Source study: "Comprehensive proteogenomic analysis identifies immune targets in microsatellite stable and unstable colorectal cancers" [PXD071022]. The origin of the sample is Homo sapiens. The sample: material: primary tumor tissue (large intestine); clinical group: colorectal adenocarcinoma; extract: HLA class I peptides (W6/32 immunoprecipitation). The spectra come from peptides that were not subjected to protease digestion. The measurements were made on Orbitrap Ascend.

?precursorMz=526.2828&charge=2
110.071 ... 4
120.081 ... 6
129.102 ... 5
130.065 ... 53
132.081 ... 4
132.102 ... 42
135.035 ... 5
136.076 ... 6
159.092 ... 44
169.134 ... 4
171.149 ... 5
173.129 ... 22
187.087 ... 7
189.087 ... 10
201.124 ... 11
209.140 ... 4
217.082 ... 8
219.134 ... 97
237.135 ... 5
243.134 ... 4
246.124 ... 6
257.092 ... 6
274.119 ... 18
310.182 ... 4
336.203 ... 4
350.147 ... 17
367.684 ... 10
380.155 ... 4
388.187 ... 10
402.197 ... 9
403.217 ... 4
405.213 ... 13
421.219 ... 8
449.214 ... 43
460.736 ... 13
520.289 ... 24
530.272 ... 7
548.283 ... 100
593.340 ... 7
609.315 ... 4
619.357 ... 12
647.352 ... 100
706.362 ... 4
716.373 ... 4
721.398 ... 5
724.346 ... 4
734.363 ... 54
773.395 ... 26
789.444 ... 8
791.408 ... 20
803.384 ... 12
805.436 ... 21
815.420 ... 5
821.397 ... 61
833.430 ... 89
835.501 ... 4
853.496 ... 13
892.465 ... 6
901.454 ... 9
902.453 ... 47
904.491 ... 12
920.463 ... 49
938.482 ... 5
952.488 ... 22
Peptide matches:
1) VPDHVVWSL	high, 99%
Mods: none
Calculated monoisotopic mass: 1050.5498 Da
Intensity explained: 70%
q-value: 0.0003
Observed mass: 1050.551 Da
Order taken from the database: P2-H4
Interpreted peaks:
mz,ion
110.071,imm(H)
132.102,y1
159.092,imm(W)
169.134,a2
201.124,y2-H2O
209.140,internal HV-CO
219.134,y2
237.135,internal HV
246.124,internal WS-CO
274.119,internal WS
336.203,internal HVV
350.147,internal PDH
405.213,y3
421.219,a4
449.214,b4
460.736,b8++
520.289,a5
530.272,b5-H2O
548.283,b5
619.357,a6
647.352,b6
734.363,internal PDHVVW
805.436,a7
815.420,b7-H2O
833.430,b7
892.465,a8
902.453,b8-H2O
920.463,b8
952.488,y8